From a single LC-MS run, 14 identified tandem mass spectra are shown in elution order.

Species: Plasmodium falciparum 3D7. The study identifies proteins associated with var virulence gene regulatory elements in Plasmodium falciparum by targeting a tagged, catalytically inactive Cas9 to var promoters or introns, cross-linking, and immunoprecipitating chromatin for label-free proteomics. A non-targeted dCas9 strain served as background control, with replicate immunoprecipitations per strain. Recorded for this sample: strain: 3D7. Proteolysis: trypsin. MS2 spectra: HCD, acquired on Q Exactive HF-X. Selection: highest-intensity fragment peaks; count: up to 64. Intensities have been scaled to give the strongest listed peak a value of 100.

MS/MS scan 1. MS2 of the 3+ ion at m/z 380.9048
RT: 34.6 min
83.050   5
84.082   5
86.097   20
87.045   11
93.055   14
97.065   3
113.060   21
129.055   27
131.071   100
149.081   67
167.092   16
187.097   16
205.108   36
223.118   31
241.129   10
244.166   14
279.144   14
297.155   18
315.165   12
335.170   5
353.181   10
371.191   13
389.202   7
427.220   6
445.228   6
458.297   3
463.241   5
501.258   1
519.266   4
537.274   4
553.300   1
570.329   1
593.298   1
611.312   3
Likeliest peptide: LKEQAITLPK [probable]
Fragment annotation:
83.050   5 [unknown]
84.082   5 [immonium K-NH3]
86.097   20 [immonium L/I]
87.045   11 [unknown]
93.055   14 [unknown]
97.065   3 [unknown]
113.060   21 [unknown]
129.055   27 [unknown]
131.071   100 [unknown]
149.081   67 [unknown]
167.092   16 [unknown]
187.097   16 [unknown]
205.108   36 [unknown]
223.118   31 [unknown]
241.129   10 [unknown]
244.166   14 [y2]
279.144   14 [unknown]
297.155   18 [unknown]
315.165   12 [unknown]
335.170   5 [unknown]
353.181   10 [unknown]
371.191   13 [unknown]
389.202   7 [unknown]
427.220   6 [unknown]
445.228   6 [unknown]
458.297   3 [y4]
463.241   5 [unknown]
501.258   1 [unknown]
519.266   4 [unknown]
537.274   4 [unknown]
553.300   1 [b5-NH3]
570.329   1 [b5]
593.298   1 [unknown]
611.312   3 [unknown]

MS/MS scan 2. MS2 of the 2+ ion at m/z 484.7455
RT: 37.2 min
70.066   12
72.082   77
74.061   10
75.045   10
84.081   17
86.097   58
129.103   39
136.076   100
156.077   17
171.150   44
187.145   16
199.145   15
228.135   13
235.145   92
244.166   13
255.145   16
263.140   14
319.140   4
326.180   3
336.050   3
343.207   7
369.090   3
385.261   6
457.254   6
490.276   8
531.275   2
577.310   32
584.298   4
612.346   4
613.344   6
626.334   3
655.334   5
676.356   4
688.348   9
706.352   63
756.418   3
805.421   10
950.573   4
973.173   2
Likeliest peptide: YVESFAPR [secure]
Fragment annotation:
70.066   12 [immonium P]
72.082   77 [immonium V]
74.061   10 [unknown]
75.045   10 [unknown]
84.081   17 [unknown]
86.097   58 [unknown]
129.103   39 [unknown]
136.076   100 [immonium Y]
156.077   17 [unknown]
171.150   44 [unknown]
187.145   16 [unknown]
199.145   15 [unknown]
228.135   13 [unknown]
235.145   92 [a2]
244.166   13 [unknown]
255.145   16 [y2-NH3]
263.140   14 [b2]
319.140   4 [unknown]
326.180   3 [y3-NH3]
336.050   3 [unknown]
343.207   7 [y3]
369.090   3 [unknown]
385.261   6 [unknown]
457.254   6 [unknown]
490.276   8 [y4]
531.275   2 [unknown]
577.310   32 [y5]
584.298   4 [unknown]
612.346   4 [unknown]
613.344   6 [unknown]
626.334   3 [unknown]
655.334   5 [unknown]
676.356   4 [unknown]
688.348   9 [y6-H2O]
706.352   63 [y6]
756.418   3 [unknown]
805.421   10 [y7]
950.573   4 [unknown]
973.173   2 [unknown]

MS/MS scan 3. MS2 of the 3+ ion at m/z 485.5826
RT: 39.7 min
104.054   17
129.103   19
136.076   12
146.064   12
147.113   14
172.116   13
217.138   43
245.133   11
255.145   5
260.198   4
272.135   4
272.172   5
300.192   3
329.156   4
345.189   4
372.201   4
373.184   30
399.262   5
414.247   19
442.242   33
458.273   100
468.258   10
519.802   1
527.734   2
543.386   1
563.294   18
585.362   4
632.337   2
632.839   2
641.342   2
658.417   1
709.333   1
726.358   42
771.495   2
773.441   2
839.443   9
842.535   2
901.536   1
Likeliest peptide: [+42.0106]-MENHKDDAVLLK [probable]
Fragment annotation:
104.054   17 [immonium M]
129.103   19 [y1-H2O]
136.076   12 [unknown]
146.064   12 [a1]
147.113   14 [y1]
172.116   13 [unknown]
217.138   43 [unknown]
245.133   11 [unknown]
255.145   5 [unknown]
260.198   4 [y2]
272.135   4 [unknown]
272.172   5 [unknown]
300.192   3 [unknown]
329.156   4 [unknown]
345.189   4 [unknown]
372.201   4 [unknown]
373.184   30 [unknown]
399.262   5 [unknown]
414.247   19 [unknown]
442.242   33 [unknown]
458.273   100 [unknown]
468.258   10 [unknown]
519.802   1 [y9(2+)]
527.734   2 [unknown]
543.386   1 [y5]
563.294   18 [unknown]
585.362   4 [unknown]
632.337   2 [y11-H2O(2+)]
632.839   2 [y11-H2O(2+) isotope]
641.342   2 [y11(2+)]
658.417   1 [y6]
709.333   1 [unknown]
726.358   42 [unknown]
771.495   2 [unknown]
773.441   2 [y7]
839.443   9 [unknown]
842.535   2 [unknown]
901.536   1 [y8]

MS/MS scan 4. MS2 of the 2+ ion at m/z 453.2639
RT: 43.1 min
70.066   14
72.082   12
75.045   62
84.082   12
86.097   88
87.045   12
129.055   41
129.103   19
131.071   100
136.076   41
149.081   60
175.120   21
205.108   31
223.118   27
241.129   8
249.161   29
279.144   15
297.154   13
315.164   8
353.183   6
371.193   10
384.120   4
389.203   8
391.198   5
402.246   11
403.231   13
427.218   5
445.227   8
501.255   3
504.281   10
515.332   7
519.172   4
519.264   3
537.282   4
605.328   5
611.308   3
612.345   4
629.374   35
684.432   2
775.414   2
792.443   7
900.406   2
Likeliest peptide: LYNIINR [secure]
Fragment annotation:
70.066   14 [unknown]
72.082   12 [unknown]
75.045   62 [unknown]
84.082   12 [unknown]
86.097   88 [immonium L/I]
87.045   12 [unknown]
129.055   41 [unknown]
129.103   19 [unknown]
131.071   100 [unknown]
136.076   41 [immonium Y]
149.081   60 [unknown]
175.120   21 [y1]
205.108   31 [unknown]
223.118   27 [unknown]
241.129   8 [unknown]
249.161   29 [a2]
279.144   15 [unknown]
297.154   13 [unknown]
315.164   8 [unknown]
353.183   6 [unknown]
371.193   10 [unknown]
384.120   4 [unknown]
389.203   8 [unknown]
391.198   5 [b3]
402.246   11 [y3]
403.231   13 [unknown]
427.218   5 [unknown]
445.227   8 [unknown]
501.255   3 [unknown]
504.281   10 [b4]
515.332   7 [y4]
519.172   4 [unknown]
519.264   3 [unknown]
537.282   4 [unknown]
605.328   5 [unknown]
611.308   3 [unknown]
612.345   4 [y5-NH3]
629.374   35 [y5]
684.432   2 [unknown]
775.414   2 [y6-NH3]
792.443   7 [y6]
900.406   2 [unknown]

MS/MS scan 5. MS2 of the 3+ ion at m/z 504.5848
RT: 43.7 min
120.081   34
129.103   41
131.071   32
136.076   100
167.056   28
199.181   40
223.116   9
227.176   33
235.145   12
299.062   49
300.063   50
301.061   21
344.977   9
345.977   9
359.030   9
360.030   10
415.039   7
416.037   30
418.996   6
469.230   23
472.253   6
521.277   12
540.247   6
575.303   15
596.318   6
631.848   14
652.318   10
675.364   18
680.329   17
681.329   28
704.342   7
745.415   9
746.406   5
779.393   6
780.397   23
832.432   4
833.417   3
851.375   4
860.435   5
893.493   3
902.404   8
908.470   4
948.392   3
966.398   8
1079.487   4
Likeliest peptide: IRYYTYMIM[+15.9949]NK [probable]
Fragment annotation:
120.081   34 [unknown]
129.103   41 [y1-H2O]
131.071   32 [unknown]
136.076   100 [immonium Y]
167.056   28 [unknown]
199.181   40 [unknown]
223.116   9 [unknown]
227.176   33 [unknown]
235.145   12 [unknown]
299.062   49 [unknown]
300.063   50 [unknown]
301.061   21 [unknown]
344.977   9 [unknown]
345.977   9 [unknown]
359.030   9 [unknown]
360.030   10 [unknown]
415.039   7 [unknown]
416.037   30 [unknown]
418.996   6 [unknown]
469.230   23 [unknown]
472.253   6 [unknown]
521.277   12 [y4]
540.247   6 [y8(2+)]
575.303   15 [unknown]
596.318   6 [b4]
631.848   14 [unknown]
652.318   10 [y5]
675.364   18 [unknown]
680.329   17 [b5-NH3]
681.329   28 [unknown]
704.342   7 [unknown]
745.415   9 [unknown]
746.406   5 [unknown]
779.393   6 [unknown]
780.397   23 [unknown]
832.432   4 [a6]
833.417   3 [unknown]
851.375   4 [unknown]
860.435   5 [b6]
893.493   3 [unknown]
902.404   8 [unknown]
908.470   4 [unknown]
948.392   3 [unknown]
966.398   8 [unknown]
1079.487   4 [y8]

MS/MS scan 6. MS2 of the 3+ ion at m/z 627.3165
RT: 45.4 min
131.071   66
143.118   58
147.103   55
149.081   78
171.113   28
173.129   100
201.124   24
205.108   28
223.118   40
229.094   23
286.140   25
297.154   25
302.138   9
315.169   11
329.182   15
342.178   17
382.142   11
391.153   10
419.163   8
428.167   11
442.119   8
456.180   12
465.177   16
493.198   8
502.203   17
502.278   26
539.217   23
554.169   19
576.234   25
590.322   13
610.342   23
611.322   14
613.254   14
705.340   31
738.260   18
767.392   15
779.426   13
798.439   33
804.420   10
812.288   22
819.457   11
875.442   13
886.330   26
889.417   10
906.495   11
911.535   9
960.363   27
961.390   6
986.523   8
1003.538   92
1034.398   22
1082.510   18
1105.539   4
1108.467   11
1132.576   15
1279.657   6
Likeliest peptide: SIQASNFEPSGSMQLKR [probable]
Fragment annotation:
131.071   66 [unknown]
143.118   58 [unknown]
147.103   55 [unknown]
149.081   78 [unknown]
171.113   28 [unknown]
173.129   100 [a2]
201.124   24 [b2]
205.108   28 [unknown]
223.118   40 [unknown]
229.094   23 [unknown]
286.140   25 [unknown]
297.154   25 [unknown]
302.138   9 [unknown]
315.169   11 [unknown]
329.182   15 [b3]
342.178   17 [unknown]
382.142   11 [unknown]
391.153   10 [unknown]
419.163   8 [unknown]
428.167   11 [unknown]
442.119   8 [unknown]
456.180   12 [unknown]
465.177   16 [unknown]
493.198   8 [unknown]
502.203   17 [unknown]
502.278   26 [y9(2+)]
539.217   23 [unknown]
554.169   19 [unknown]
576.234   25 [unknown]
590.322   13 [unknown]
610.342   23 [unknown]
611.322   14 [unknown]
613.254   14 [unknown]
705.340   31 [unknown]
738.260   18 [unknown]
767.392   15 [y14-H2O(2+)]
779.426   13 [unknown]
798.439   33 [unknown]
804.420   10 [unknown]
812.288   22 [unknown]
819.457   11 [y7]
875.442   13 [unknown]
886.330   26 [unknown]
889.417   10 [unknown]
906.495   11 [y8]
911.535   9 [unknown]
960.363   27 [unknown]
961.390   6 [unknown]
986.523   8 [y9-NH3]
1003.538   92 [y9]
1034.398   22 [unknown]
1082.510   18 [unknown]
1105.539   4 [unknown]
1108.467   11 [unknown]
1132.576   15 [y10]
1279.657   6 [y11]

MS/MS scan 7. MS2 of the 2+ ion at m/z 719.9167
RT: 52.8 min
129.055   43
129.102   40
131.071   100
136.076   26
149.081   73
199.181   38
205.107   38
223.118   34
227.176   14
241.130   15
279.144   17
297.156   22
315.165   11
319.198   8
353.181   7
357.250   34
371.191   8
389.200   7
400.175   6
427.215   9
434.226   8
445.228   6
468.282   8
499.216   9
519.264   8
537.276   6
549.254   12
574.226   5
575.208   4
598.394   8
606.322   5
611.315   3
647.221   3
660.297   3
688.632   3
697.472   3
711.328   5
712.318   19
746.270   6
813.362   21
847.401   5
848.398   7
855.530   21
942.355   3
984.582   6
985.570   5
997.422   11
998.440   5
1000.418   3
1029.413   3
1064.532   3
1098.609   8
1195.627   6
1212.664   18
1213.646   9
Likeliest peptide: IINNEGTVLQPLK [secure]
Fragment annotation:
129.055   43 [unknown]
129.102   40 [y1-H2O]
131.071   100 [unknown]
136.076   26 [unknown]
149.081   73 [unknown]
199.181   38 [a2]
205.107   38 [unknown]
223.118   34 [unknown]
227.176   14 [b2]
241.130   15 [unknown]
279.144   17 [unknown]
297.156   22 [unknown]
315.165   11 [unknown]
319.198   8 [unknown]
353.181   7 [unknown]
357.250   34 [y3]
371.191   8 [unknown]
389.200   7 [unknown]
400.175   6 [unknown]
427.215   9 [unknown]
434.226   8 [unknown]
445.228   6 [unknown]
468.282   8 [y4-NH3]
499.216   9 [unknown]
519.264   8 [unknown]
537.276   6 [unknown]
549.254   12 [unknown]
574.226   5 [unknown]
575.208   4 [unknown]
598.394   8 [y5]
606.322   5 [unknown]
611.315   3 [unknown]
647.221   3 [unknown]
660.297   3 [unknown]
688.632   3 [unknown]
697.472   3 [y6]
711.328   5 [unknown]
712.318   19 [unknown]
746.270   6 [unknown]
813.362   21 [unknown]
847.401   5 [unknown]
848.398   7 [unknown]
855.530   21 [y8]
942.355   3 [unknown]
984.582   6 [y9]
985.570   5 [unknown]
997.422   11 [unknown]
998.440   5 [unknown]
1000.418   3 [unknown]
1029.413   3 [unknown]
1064.532   3 [unknown]
1098.609   8 [y10]
1195.627   6 [y11-NH3]
1212.664   18 [y11]
1213.646   9 [unknown]

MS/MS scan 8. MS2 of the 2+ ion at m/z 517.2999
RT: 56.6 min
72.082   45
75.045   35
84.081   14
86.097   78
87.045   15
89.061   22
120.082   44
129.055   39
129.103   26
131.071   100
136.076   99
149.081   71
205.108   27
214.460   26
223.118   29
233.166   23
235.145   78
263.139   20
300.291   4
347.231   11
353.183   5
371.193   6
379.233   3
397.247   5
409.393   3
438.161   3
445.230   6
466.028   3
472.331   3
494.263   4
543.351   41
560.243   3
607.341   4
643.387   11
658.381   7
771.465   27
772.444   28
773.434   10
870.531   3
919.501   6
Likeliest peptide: YVLDPVSIK [secure]
Fragment annotation:
72.082   45 [immonium V]
75.045   35 [unknown]
84.081   14 [immonium K-NH3]
86.097   78 [immonium L/I]
87.045   15 [unknown]
89.061   22 [unknown]
120.082   44 [unknown]
129.055   39 [unknown]
129.103   26 [y1-H2O]
131.071   100 [unknown]
136.076   99 [immonium Y]
149.081   71 [unknown]
205.108   27 [unknown]
214.460   26 [unknown]
223.118   29 [unknown]
233.166   23 [unknown]
235.145   78 [a2]
263.139   20 [b2]
300.291   4 [unknown]
347.231   11 [y3]
353.183   5 [unknown]
371.193   6 [unknown]
379.233   3 [unknown]
397.247   5 [int(PVSI)]
409.393   3 [unknown]
438.161   3 [unknown]
445.230   6 [unknown]
466.028   3 [unknown]
472.331   3 [unknown]
494.263   4 [unknown]
543.351   41 [y5]
560.243   3 [unknown]
607.341   4 [unknown]
643.387   11 [unknown]
658.381   7 [y6]
771.465   27 [y7]
772.444   28 [unknown]
773.434   10 [unknown]
870.531   3 [y8]
919.501   6 [unknown]

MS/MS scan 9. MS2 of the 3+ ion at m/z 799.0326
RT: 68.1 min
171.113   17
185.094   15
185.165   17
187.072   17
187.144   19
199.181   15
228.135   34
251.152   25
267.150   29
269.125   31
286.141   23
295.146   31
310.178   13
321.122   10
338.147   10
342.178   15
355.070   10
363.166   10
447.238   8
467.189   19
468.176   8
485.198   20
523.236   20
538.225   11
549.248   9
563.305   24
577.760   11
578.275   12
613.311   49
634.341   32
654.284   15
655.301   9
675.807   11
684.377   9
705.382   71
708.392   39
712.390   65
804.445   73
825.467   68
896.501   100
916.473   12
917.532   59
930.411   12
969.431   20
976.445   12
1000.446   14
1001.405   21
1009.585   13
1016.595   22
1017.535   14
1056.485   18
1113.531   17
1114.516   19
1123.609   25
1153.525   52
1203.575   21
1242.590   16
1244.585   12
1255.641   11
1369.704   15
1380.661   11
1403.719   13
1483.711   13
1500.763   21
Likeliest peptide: IKPPSM[+15.9949]DEQAEPSAMLMNMMK [probable]
Fragment annotation:
171.113   17 [unknown]
185.094   15 [unknown]
185.165   17 [unknown]
187.072   17 [unknown]
187.144   19 [unknown]
199.181   15 [unknown]
228.135   34 [unknown]
251.152   25 [unknown]
267.150   29 [unknown]
269.125   31 [unknown]
286.141   23 [unknown]
295.146   31 [unknown]
310.178   13 [unknown]
321.122   10 [unknown]
338.147   10 [unknown]
342.178   15 [unknown]
355.070   10 [unknown]
363.166   10 [unknown]
447.238   8 [unknown]
467.189   19 [unknown]
468.176   8 [unknown]
485.198   20 [unknown]
523.236   20 [y4]
538.225   11 [unknown]
549.248   9 [unknown]
563.305   24 [unknown]
577.760   11 [unknown]
578.275   12 [unknown]
613.311   49 [unknown]
634.341   32 [unknown]
654.284   15 [y5]
655.301   9 [unknown]
675.807   11 [unknown]
684.377   9 [unknown]
705.382   71 [unknown]
708.392   39 [unknown]
712.390   65 [unknown]
804.445   73 [unknown]
825.467   68 [unknown]
896.501   100 [unknown]
916.473   12 [unknown]
917.532   59 [unknown]
930.411   12 [unknown]
969.431   20 [y8]
976.445   12 [unknown]
1000.446   14 [unknown]
1001.405   21 [unknown]
1009.585   13 [unknown]
1016.595   22 [unknown]
1017.535   14 [unknown]
1056.485   18 [y9]
1113.531   17 [b10]
1114.516   19 [unknown]
1123.609   25 [unknown]
1153.525   52 [y10]
1203.575   21 [unknown]
1242.590   16 [b11]
1244.585   12 [unknown]
1255.641   11 [unknown]
1369.704   15 [unknown]
1380.661   11 [unknown]
1403.719   13 [unknown]
1483.711   13 [unknown]
1500.763   21 [unknown]

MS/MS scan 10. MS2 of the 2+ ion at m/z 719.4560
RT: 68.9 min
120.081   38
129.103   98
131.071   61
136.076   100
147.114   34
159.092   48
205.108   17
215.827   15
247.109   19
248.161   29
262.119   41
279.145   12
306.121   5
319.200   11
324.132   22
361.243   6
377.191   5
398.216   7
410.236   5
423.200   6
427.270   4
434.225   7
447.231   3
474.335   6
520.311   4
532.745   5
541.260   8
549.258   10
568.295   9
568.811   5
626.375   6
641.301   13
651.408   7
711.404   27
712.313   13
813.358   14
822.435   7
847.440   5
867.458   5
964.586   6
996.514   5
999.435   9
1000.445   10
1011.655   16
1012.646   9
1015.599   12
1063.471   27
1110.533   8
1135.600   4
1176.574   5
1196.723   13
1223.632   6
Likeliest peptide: KINAPIDLVLLTK [probable]
Fragment annotation:
120.081   38 [unknown]
129.103   98 [y1-H2O]
131.071   61 [unknown]
136.076   100 [unknown]
147.114   34 [y1]
159.092   48 [unknown]
205.108   17 [unknown]
215.827   15 [unknown]
247.109   19 [unknown]
248.161   29 [y2]
262.119   41 [unknown]
279.145   12 [unknown]
306.121   5 [unknown]
319.200   11 [b6(2+)]
324.132   22 [unknown]
361.243   6 [y3]
377.191   5 [unknown]
398.216   7 [unknown]
410.236   5 [b4-NH3]
423.200   6 [unknown]
427.270   4 [b4]
434.225   7 [unknown]
447.231   3 [unknown]
474.335   6 [y4]
520.311   4 [unknown]
532.745   5 [unknown]
541.260   8 [unknown]
549.258   10 [unknown]
568.295   9 [unknown]
568.811   5 [unknown]
626.375   6 [unknown]
641.301   13 [unknown]
651.408   7 [unknown]
711.404   27 [unknown]
712.313   13 [unknown]
813.358   14 [unknown]
822.435   7 [unknown]
847.440   5 [unknown]
867.458   5 [unknown]
964.586   6 [b9]
996.514   5 [unknown]
999.435   9 [unknown]
1000.445   10 [unknown]
1011.655   16 [y9]
1012.646   9 [unknown]
1015.599   12 [unknown]
1063.471   27 [unknown]
1110.533   8 [unknown]
1135.600   4 [unknown]
1176.574   5 [unknown]
1196.723   13 [y11]
1223.632   6 [unknown]

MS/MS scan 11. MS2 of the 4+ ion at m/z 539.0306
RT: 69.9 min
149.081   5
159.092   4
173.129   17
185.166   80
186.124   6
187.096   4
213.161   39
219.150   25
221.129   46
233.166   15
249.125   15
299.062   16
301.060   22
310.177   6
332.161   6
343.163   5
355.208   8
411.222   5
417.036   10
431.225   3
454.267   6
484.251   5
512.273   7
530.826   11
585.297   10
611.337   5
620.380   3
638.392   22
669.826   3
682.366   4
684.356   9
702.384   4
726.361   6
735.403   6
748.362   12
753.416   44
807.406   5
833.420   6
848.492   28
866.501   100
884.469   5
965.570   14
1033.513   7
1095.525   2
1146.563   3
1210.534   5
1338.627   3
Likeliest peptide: VFLENVIKDSIM[+15.9949]YTEHAK [probable]
Fragment annotation:
149.081   5 [unknown]
159.092   4 [unknown]
173.129   17 [unknown]
185.166   80 [unknown]
186.124   6 [unknown]
187.096   4 [unknown]
213.161   39 [unknown]
219.150   25 [a2]
221.129   46 [unknown]
233.166   15 [unknown]
249.125   15 [unknown]
299.062   16 [unknown]
301.060   22 [unknown]
310.177   6 [unknown]
332.161   6 [unknown]
343.163   5 [unknown]
355.208   8 [y3]
411.222   5 [unknown]
417.036   10 [unknown]
431.225   3 [unknown]
454.267   6 [unknown]
484.251   5 [y4]
512.273   7 [unknown]
530.826   11 [unknown]
585.297   10 [y5]
611.337   5 [unknown]
620.380   3 [unknown]
638.392   22 [unknown]
669.826   3 [y11(2+)]
682.366   4 [unknown]
684.356   9 [unknown]
702.384   4 [b6]
726.361   6 [y12(2+)]
735.403   6 [unknown]
748.362   12 [y6]
753.416   44 [unknown]
807.406   5 [unknown]
833.420   6 [unknown]
848.492   28 [unknown]
866.501   100 [unknown]
884.469   5 [unknown]
965.570   14 [unknown]
1033.513   7 [unknown]
1095.525   2 [y9]
1146.563   3 [unknown]
1210.534   5 [y10]
1338.627   3 [y11]

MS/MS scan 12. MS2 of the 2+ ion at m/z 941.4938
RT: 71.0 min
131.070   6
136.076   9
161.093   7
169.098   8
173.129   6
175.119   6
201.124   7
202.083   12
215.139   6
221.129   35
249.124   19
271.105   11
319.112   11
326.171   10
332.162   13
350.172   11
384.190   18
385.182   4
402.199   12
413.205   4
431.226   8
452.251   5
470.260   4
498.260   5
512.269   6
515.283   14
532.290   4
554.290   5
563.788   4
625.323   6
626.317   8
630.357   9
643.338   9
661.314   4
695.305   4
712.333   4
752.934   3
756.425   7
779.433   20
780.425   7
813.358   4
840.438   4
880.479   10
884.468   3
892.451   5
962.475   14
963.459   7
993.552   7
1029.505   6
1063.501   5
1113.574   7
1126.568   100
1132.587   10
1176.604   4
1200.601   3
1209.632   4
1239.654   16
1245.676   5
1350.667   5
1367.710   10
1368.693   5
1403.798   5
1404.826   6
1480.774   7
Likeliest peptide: NSSLLQIPHFDENIVR [secure]
Fragment annotation:
131.070   6 [unknown]
136.076   9 [unknown]
161.093   7 [unknown]
169.098   8 [unknown]
173.129   6 [int(SL-CO)]
175.119   6 [y1]
201.124   7 [int(SL)]
202.083   12 [b2]
215.139   6 [unknown]
221.129   35 [unknown]
249.124   19 [unknown]
271.105   11 [b3-H2O]
319.112   11 [unknown]
326.171   10 [unknown]
332.162   13 [unknown]
350.172   11 [unknown]
384.190   18 [b4-H2O]
385.182   4 [unknown]
402.199   12 [b4]
413.205   4 [unknown]
431.226   8 [unknown]
452.251   5 [unknown]
470.260   4 [unknown]
498.260   5 [b5-NH3]
512.269   6 [unknown]
515.283   14 [b5]
532.290   4 [unknown]
554.290   5 [unknown]
563.788   4 [y9(2+)]
625.323   6 [b6-H2O]
626.317   8 [b6-NH3]
630.357   9 [y5]
643.338   9 [b6]
661.314   4 [unknown]
695.305   4 [unknown]
712.333   4 [unknown]
752.934   3 [unknown]
756.425   7 [b7]
779.433   20 [unknown]
780.425   7 [unknown]
813.358   4 [unknown]
840.438   4 [unknown]
880.479   10 [unknown]
884.468   3 [y15(2+)]
892.451   5 [y7]
962.475   14 [unknown]
963.459   7 [unknown]
993.552   7 [unknown]
1029.505   6 [y8]
1063.501   5 [unknown]
1113.574   7 [unknown]
1126.568   100 [y9]
1132.587   10 [unknown]
1176.604   4 [unknown]
1200.601   3 [unknown]
1209.632   4 [unknown]
1239.654   16 [y10]
1245.676   5 [unknown]
1350.667   5 [y11-NH3]
1367.710   10 [y11]
1368.693   5 [unknown]
1403.798   5 [unknown]
1404.826   6 [unknown]
1480.774   7 [y12]

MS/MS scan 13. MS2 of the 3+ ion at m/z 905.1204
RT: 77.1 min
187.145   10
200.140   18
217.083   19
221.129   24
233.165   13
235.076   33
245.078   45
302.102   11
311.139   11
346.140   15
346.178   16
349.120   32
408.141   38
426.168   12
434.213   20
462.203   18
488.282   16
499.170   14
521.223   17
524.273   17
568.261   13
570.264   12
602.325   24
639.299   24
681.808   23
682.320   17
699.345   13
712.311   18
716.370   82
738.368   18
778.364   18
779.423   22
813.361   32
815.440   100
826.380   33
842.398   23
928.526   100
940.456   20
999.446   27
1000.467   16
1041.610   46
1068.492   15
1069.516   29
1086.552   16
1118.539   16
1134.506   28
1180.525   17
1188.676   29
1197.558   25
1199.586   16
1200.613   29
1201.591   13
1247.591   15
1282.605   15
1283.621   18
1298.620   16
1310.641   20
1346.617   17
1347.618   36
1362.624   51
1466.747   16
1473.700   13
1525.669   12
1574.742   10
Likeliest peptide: DEYLKENQNIDYFILVNNNQVK [secure]
Fragment annotation:
187.145   10 [unknown]
200.140   18 [unknown]
217.083   19 [a2]
221.129   24 [unknown]
233.165   13 [unknown]
235.076   33 [unknown]
245.078   45 [b2]
302.102   11 [unknown]
311.139   11 [int(YF)]
346.140   15 [unknown]
346.178   16 [unknown]
349.120   32 [unknown]
408.141   38 [b3]
426.168   12 [int(DYF)]
434.213   20 [unknown]
462.203   18 [unknown]
488.282   16 [y4]
499.170   14 [unknown]
521.223   17 [b4]
524.273   17 [unknown]
568.261   13 [unknown]
570.264   12 [unknown]
602.325   24 [y5]
639.299   24 [unknown]
681.808   23 [b11(2+)]
682.320   17 [unknown]
699.345   13 [y6-NH3]
712.311   18 [unknown]
716.370   82 [y6]
738.368   18 [unknown]
778.364   18 [b6]
779.423   22 [unknown]
813.361   32 [unknown]
815.440   100 [y7]
826.380   33 [unknown]
842.398   23 [unknown]
928.526   100 [y8]
940.456   20 [unknown]
999.446   27 [unknown]
1000.467   16 [unknown]
1041.610   46 [y9]
1068.492   15 [unknown]
1069.516   29 [unknown]
1086.552   16 [unknown]
1118.539   16 [unknown]
1134.506   28 [b9]
1180.525   17 [unknown]
1188.676   29 [y10]
1197.558   25 [unknown]
1199.586   16 [unknown]
1200.613   29 [unknown]
1201.591   13 [unknown]
1247.591   15 [b10]
1282.605   15 [unknown]
1283.621   18 [unknown]
1298.620   16 [unknown]
1310.641   20 [unknown]
1346.617   17 [unknown]
1347.618   36 [unknown]
1362.624   51 [b11]
1466.747   16 [y12]
1473.700   13 [unknown]
1525.669   12 [b12]
1574.742   10 [unknown]
Likely interfering peptide: SM[+15.9949]NIM[+15.9949]NSFLVDTFEK/2 at m/z 904.42, with b2 235.076, b3 349.120, b4 462.203, y4 524.273, y5 639.299, y6 738.368

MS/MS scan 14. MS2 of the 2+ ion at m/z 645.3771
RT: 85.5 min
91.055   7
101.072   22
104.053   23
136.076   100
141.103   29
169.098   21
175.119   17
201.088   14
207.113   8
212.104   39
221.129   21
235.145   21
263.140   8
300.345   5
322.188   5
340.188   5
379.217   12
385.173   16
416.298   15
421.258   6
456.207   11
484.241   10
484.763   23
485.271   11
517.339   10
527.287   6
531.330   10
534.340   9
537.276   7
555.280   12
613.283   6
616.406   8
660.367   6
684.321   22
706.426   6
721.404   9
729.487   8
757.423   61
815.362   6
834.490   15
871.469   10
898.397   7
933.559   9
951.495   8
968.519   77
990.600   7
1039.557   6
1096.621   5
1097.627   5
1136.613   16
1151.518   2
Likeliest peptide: EAVNFLVSLGLK [probable]
Fragment annotation:
91.055   7 [unknown]
101.072   22 [unknown]
104.053   23 [unknown]
136.076   100 [unknown]
141.103   29 [unknown]
169.098   21 [unknown]
175.119   17 [unknown]
201.088   14 [b2]
207.113   8 [unknown]
212.104   39 [unknown]
221.129   21 [unknown]
235.145   21 [unknown]
263.140   8 [unknown]
300.345   5 [unknown]
322.188   5 [unknown]
340.188   5 [unknown]
379.217   12 [unknown]
385.173   16 [unknown]
416.298   15 [unknown]
421.258   6 [unknown]
456.207   11 [unknown]
484.241   10 [unknown]
484.763   23 [unknown]
485.271   11 [unknown]
517.339   10 [y5]
527.287   6 [unknown]
531.330   10 [unknown]
534.340   9 [unknown]
537.276   7 [unknown]
555.280   12 [unknown]
613.283   6 [unknown]
616.406   8 [y6]
660.367   6 [unknown]
684.321   22 [unknown]
706.426   6 [unknown]
721.404   9 [unknown]
729.487   8 [y7]
757.423   61 [unknown]
815.362   6 [unknown]
834.490   15 [unknown]
871.469   10 [unknown]
898.397   7 [unknown]
933.559   9 [unknown]
951.495   8 [unknown]
968.519   77 [unknown]
990.600   7 [y9]
1039.557   6 [unknown]
1096.621   5 [unknown]
1097.627   5 [unknown]
1136.613   16 [unknown]
1151.518   2 [unknown]
Likely interfering peptide: APSAEVEMTAYVILAHVTAQPAPNPEDLKR/5 at m/z 644.54, with b2 169.098, y1 175.119, y3 416.298, y4 531.330, b6 555.280, y5 660.367, b7 684.321, y6 757.423, b8 815.362, y7 871.469, y8 968.519, y9 1039.557, y10 1136.613